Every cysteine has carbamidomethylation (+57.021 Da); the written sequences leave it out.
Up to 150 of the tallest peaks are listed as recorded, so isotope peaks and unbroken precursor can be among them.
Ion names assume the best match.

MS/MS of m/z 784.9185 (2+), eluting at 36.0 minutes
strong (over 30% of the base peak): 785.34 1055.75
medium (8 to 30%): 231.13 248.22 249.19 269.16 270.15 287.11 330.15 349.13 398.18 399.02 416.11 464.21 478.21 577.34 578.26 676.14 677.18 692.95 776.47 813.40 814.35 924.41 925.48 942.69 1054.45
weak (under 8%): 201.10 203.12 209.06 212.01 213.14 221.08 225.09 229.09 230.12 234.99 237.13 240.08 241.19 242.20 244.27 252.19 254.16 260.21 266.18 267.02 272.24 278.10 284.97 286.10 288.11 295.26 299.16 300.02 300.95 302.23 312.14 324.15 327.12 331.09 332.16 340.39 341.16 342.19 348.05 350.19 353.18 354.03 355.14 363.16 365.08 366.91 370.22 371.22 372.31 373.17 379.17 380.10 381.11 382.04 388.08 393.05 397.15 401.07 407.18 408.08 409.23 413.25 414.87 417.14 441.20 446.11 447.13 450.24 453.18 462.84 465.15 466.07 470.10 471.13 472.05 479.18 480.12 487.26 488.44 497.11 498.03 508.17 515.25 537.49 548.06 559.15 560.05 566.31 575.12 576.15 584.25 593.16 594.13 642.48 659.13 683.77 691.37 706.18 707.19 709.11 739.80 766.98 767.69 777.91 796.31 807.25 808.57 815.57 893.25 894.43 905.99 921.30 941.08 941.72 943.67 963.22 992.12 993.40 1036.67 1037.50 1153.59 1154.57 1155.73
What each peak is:
mz,ion
248.22,y2
349.13,y3
464.21,y4
577.34,y5
813.40,y7
1153.59,y10
287.11,b3
416.11,b4
515.25,b5
231.13,y2-NH3
1036.67,y9-H2O
269.16,b3-H2O
398.18,b4-H2O
388.08,a4
487.26,a5
350.19,y3 iso1
578.26,y5 iso1
Putative peptide: GQTEVIQHVLDTTK
Confidence: 99%
Modified residues: none; Chemical formula: C67H113N19O24; Calculated mass: 1567.8206 Da; Mass error: +1.2 ppm; Backbone bonds with an ion: 8 of 13; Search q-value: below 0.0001; Protein match: Polyketide synthase PksN (pksN, O31782); Position in protein: 1372-1385; Precursor neutral mass: 1567.822 Da

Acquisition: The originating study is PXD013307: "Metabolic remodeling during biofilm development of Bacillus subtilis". In terms of species, the sample is from Bacillus subtilis subsp. subtilis NCIB 3610 = ATCC 6051 = DSM 10. Recorded for this sample: strain: NCIB 3610; material: pellicle biofilm cells; time: 28 h. The sample was digested using trypsin. Frag. method: HCD. Fragment m/z values are accurate only to about 0.5.